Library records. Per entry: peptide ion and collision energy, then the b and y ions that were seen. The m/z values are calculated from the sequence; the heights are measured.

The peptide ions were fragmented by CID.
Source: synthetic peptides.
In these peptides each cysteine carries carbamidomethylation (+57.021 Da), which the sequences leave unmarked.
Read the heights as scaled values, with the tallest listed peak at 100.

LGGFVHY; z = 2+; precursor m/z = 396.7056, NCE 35
171.11 40 b2
182.08 12 y1
228.13 8 b3
306.17 8 b6++
311.65 3 y5++
319.14 7 y2
340.16 1 y6++
375.20 8 b4
418.21 17 y3
474.27 3 b5
565.28 8 y4
611.33 12 b6
622.30 100 y5
679.32 84 y6

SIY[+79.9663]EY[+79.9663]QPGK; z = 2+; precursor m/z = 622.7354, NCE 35
201.12 9 b2
204.13 2 y2
301.19 27 y3
429.25 5 y4
444.15 20 b3
522.68 37 y7++
573.20 13 b4
579.22 9 y8++
672.28 12 y5
801.32 22 y6
816.23 4 b5
944.28 17 b6
1044.35 100 y7
1098.36 9 b8

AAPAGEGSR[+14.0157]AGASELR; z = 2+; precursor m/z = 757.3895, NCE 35
240.13 2 b3
288.20 56 y2
368.19 2 b5
417.25 1 y3
437.25 2 y8++
480.76 6 y9++
497.24 4 b6
504.28 4 y4
505.75 1 b12++
509.28 48 y10++
554.26 1 b7
573.80 3 y11++
575.31 4 y5
602.31 4 y12++
613.79 4 b14++
632.34 13 y6
637.83 2 y13++
641.29 2 b8
670.33 1 b15++
686.35 24 y14++
703.37 28 y7
721.87 4 y15++
811.41 9 b9
882.44 4 b10
939.46 2 b11
1010.50 5 b12
1097.53 5 b13
1226.58 100 b14
1339.66 19 b15

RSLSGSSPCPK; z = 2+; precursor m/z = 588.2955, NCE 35
244.14 48 b2
357.22 2 b3
386.70 4 b8++
404.20 7 y3
444.26 3 b4
466.72 2 b9++
501.25 25 y4
515.24 3 b10++
675.31 39 y6
732.33 4 y7
772.39 2 b8
819.37 3 y8
932.43 100 b9
1019.48 7 y10

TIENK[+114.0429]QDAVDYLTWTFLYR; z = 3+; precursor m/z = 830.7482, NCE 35
338.18 43 y2
344.18 4 b3
350.68 1 b5++
414.71 5 b6++
443.23 5 y6++
451.27 24 y3
458.22 7 b4
472.23 3 b7++
493.76 8 y7++
507.75 5 b8++
550.30 4 y8++
557.28 9 b9++
598.33 100 y4
614.79 11 b10++
631.83 8 y9++
689.35 8 y10++
696.33 39 b11++
699.38 92 y5
700.36 44 b5
738.88 17 y11++
752.87 42 b12++
774.40 23 y12++
803.39 85 b13++
885.46 88 y6
895.94 4 y14++
896.43 40 b14++
943.45 7 b7
946.95 25 b15++
986.51 92 y7
1014.49 19 b8
1017.01 2 y15++
1020.49 31 b16++
1074.03 7 y16++
1077.03 73 b17++
1099.59 21 y8
1113.55 17 b9
1138.55 22 y17++
1158.56 24 b18++
1195.09 2 y18++
1228.58 12 b10
1262.66 8 y9
1377.68 8 y10
1391.64 5 b11
1476.75 2 y11
1504.73 6 b12

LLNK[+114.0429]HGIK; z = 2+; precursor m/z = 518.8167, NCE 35
147.11 3 y1
227.18 14 b2
260.20 7 y2
317.22 17 y3
341.22 4 b3
348.71 3 y5++
389.22 4 b6++
405.73 82 y6++
445.76 6 b7++
454.28 50 y4
462.27 100 y7++
583.36 15 b4
696.42 34 y5
720.42 25 b5
777.44 16 b6
810.46 57 y6
890.52 43 b7
923.54 6 y7